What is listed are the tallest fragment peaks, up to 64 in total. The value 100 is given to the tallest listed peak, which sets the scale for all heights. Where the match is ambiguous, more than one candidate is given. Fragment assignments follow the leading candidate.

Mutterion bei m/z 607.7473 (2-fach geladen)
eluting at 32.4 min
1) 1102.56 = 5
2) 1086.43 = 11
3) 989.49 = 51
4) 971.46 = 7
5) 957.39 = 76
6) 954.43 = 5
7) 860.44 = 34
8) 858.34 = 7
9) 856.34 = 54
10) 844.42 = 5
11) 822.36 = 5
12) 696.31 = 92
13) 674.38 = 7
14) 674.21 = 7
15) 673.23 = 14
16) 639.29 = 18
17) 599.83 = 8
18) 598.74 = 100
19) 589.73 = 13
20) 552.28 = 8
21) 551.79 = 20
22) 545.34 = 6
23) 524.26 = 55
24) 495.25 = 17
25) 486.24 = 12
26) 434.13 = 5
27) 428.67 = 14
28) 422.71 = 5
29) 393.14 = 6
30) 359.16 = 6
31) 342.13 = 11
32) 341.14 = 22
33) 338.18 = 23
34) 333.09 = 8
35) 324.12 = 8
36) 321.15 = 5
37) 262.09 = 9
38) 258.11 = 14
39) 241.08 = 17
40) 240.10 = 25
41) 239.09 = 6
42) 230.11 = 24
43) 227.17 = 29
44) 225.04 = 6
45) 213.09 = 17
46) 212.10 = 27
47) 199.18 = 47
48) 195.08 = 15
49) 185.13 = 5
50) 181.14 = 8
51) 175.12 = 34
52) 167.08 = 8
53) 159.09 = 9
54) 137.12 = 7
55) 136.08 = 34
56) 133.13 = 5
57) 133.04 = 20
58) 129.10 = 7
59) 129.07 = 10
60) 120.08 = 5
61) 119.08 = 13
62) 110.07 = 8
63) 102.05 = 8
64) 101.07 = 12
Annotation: 175.12: y1, 338.18: y2, 524.26: y3, 639.29: y4, 696.31: y5, 856.34: y6, 428.67: y6²⁺, 957.39: y7, 1086.43: y8, 258.11: b2, 359.16: b3, 321.15: y2-NH3, 240.10: b2-H2O, 241.08: b2-NH3, 341.14: b3-H2O, 342.13: b3-NH3, 673.23: b6-H2O, 674.21: b6-NH3, 101.07: a1, 230.11: a2, 598.74: precursor-H2O²⁺, 262.09: internal TC(cam), 333.09: internal C(cam)GD, 434.13: internal TC(cam)GD, 102.05: imm(E), 133.04: imm(C(cam)), 136.08: imm(Y), 159.09: imm(W)
Putative IDs:
1) QETC(cam)GDWYR [very strong, 99%]
PTMs: carbamidomethylation on C4
Monoisotopic mass: 1213.4822 Da
Mass error: -1.8 ppm
Matched intensity: 62%
Bonds covered: 8 of 8
Stretches of unproven order: none

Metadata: Biological source: Homo sapiens. Conditions of this sample: extract: whole proteome; method: triplex SILAC (light/medium/heavy), basic reversed-phase fractionation, Q Exactive; silac mix: light lenalidomide 1 uM, medium lenalidomide 10 uM, heavy DMSO; fraction: 11. Ion dissociation was performed by HCD.